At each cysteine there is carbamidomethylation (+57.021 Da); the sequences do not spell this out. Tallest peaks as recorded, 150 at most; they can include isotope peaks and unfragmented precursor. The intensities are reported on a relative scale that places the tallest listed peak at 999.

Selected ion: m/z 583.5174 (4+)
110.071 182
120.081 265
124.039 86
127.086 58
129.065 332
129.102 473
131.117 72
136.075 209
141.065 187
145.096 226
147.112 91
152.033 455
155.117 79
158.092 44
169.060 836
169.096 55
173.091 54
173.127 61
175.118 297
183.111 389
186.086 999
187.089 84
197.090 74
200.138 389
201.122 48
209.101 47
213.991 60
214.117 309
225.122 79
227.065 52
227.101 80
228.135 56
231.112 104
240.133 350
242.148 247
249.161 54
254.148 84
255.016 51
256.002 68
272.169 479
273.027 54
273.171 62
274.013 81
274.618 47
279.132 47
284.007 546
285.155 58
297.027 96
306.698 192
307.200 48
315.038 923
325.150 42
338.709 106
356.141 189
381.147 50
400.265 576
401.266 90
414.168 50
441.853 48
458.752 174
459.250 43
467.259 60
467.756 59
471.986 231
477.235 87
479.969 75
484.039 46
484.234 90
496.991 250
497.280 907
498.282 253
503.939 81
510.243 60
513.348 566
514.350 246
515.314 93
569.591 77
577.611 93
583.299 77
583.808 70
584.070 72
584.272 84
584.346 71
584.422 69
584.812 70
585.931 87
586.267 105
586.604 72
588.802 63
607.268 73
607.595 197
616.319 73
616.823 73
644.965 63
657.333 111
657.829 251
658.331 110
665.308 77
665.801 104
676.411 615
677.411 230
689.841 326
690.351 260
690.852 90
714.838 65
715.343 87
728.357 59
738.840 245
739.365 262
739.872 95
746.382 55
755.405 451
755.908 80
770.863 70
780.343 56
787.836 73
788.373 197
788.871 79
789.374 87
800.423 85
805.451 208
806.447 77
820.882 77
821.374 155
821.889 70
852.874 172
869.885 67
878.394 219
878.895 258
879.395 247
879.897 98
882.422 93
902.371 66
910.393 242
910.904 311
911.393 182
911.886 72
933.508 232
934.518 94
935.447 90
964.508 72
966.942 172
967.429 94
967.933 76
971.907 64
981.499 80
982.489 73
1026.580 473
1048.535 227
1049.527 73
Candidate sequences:
#1 GQVNLDM(ox)EDHQDQEYIKPR (confidence 99%)
Modifications: oxidation on M7 | Formula: C97H151N29O36S | Monoisotopic mass: 2330.0597 Da | Error: -8.2 ppm | Protein: UBX domain-containing protein 2B (UBXN2B, Q14CS0) | Taxon: Homo sapiens | Precursor neutral mass: 2330.040 Da
What each peak is:
110.071: H immonium
136.075: Y immonium
158.092: a2
169.060: b2-NH3
175.118: y1
186.086: b2
187.089: b2 M+1
272.169: y2
273.171: y2 M+1
285.155: b3
338.709: y5 2+
381.147: internal-DHQ
400.265: y3
401.266: y3 M+1
458.752: y7-NH3 2+
459.250: y7-NH3 2+ M+1
467.259: y7 2+
513.348: y4
514.350: y4 M+1
588.802: y9 2+
607.268: y14 3+
644.965: y15 3+
657.333: y10 2+
676.411: y5
677.411: y5 M+1
714.838: y11 2+
715.343: y11 2+ M+1
770.863: y12-NH3 2+
805.451: y6
806.447: y6 M+1
820.882: y13-CH4SO 2+
852.874: y13 2+
878.394: y14-CH4SO 2+
878.895: y14-CH4SO 2+ M+1
879.395: y14-CH4SO 2+ M+2
879.897: y14-CH4SO 2+ M+3
910.393: y14 2+
933.508: y7
934.518: y7 M+1
966.942: y15 2+
1048.535: y8

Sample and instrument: Species sampled: Homo sapiens. Fragmentation type: HCD.